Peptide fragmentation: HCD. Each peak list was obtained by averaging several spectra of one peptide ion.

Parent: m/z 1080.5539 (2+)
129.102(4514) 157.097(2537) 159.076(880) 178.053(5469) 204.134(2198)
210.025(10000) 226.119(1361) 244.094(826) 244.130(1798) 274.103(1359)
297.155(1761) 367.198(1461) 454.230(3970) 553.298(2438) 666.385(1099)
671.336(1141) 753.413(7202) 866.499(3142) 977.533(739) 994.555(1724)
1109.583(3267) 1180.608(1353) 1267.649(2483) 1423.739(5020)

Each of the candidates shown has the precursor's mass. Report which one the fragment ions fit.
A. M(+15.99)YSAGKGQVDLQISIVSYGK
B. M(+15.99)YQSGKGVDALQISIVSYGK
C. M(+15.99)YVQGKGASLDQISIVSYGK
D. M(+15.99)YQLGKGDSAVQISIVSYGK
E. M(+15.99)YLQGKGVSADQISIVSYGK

Best fit: E
Count the b and y ions that match: 8 for A, 8 for B, 9 for C, 9 for D and 11 for E.

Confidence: confident
Annotation:
y1-H2O: 129.102
internal GV: 157.097
internal SA: 159.076
y2: 204.134
internal GVS-H2O: 226.119
internal DQ: 244.094
internal GVS: 244.130
internal SAD: 274.103
y3: 367.198
y4: 454.230
y5: 553.298
y6: 666.385
y7: 753.413
y8: 866.499
y9-NH3: 977.533
y9: 994.555
y10: 1109.583
y12: 1267.649
y14: 1423.739